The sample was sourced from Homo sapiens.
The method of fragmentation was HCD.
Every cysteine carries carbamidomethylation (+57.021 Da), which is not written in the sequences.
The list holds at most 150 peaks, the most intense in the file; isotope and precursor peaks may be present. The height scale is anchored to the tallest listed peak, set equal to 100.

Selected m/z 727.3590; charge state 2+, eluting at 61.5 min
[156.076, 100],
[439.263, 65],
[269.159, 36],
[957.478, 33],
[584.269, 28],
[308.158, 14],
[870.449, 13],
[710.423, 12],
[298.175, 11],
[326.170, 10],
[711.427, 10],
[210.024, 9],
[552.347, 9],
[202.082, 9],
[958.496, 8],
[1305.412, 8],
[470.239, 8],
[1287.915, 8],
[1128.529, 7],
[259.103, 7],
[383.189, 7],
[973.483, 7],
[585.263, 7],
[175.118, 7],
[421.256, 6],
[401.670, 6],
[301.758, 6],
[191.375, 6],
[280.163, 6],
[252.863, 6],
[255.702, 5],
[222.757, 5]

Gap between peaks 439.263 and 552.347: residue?
The separation is 113.084, consistent with leucine or isoleucine (L/I) at residue mass 113.084.

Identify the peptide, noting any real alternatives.
(pyro)-QTIGNSCGTIGLIH
P(correct): 0.99

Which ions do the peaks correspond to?
  156.076 y1
  269.159 y2
  439.263 y4
  552.347 y5
  710.423 y7
  870.449 y8
  957.478 y9
  1128.529 y11
  326.170 b3
  383.189 b4
  584.269 b6
  421.256 y4-H2O
  470.239 y9-H2O++
  308.158 b3-H2O
  298.175 a3
  202.082 int(NS)
  259.103 int(GNS)
  711.427 y7 13C

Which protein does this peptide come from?
Ubiquitin carboxyl-terminal hydrolase isozyme L1 (UCHL1, P09936), residues 84 to 97.

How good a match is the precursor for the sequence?
The expected m/z is 727.3588, making the error +0.2 ppm.